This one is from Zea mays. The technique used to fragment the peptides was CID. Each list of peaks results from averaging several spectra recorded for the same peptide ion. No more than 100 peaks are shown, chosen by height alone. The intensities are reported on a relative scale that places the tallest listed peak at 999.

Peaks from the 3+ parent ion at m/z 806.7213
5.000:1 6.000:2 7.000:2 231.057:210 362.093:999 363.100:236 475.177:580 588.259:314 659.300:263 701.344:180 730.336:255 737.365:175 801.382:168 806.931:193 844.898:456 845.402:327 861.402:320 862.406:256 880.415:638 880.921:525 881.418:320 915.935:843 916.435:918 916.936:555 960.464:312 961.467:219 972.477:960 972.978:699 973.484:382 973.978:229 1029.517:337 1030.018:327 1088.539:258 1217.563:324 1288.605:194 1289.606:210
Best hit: DDMLLAASEALAEQVTEEHFAK 99%
Chemical formula: C104H164N26O38S
Theoretical neutral mass: 2417.1421 Da
Explained intensity: 92%
Bonds covered: 13 of 21
Order taken from the database: E9-A10, T16-K22
Annotated peaks: 231.057 (b2), 362.093 (b3), 363.100 (b3 13C), 475.177 (b4), 588.259 (b5), 659.300 (b6), 701.344 (y12²⁺), 730.336 (b7), 801.382 (y14²⁺), 844.898 (y15²⁺), 845.402 (y15²⁺ 13C), 861.402 (y7), 862.406 (y7 13C), 880.415 (y16²⁺), 880.921 (y16²⁺ 13C), 881.418 (y16²⁺ 13C2), 915.935 (y17²⁺), 916.435 (y17²⁺ 13C), 916.936 (y17²⁺ 13C2), 960.464 (y8), 961.467 (y8 13C), 972.477 (y18²⁺), 972.978 (y18²⁺ 13C), 973.484 (y18²⁺ 13C2), 973.978 (y18²⁺ 13C3), 1088.539 (y9), 1217.563 (y10), 1288.605 (y11), 1289.606 (y11 13C)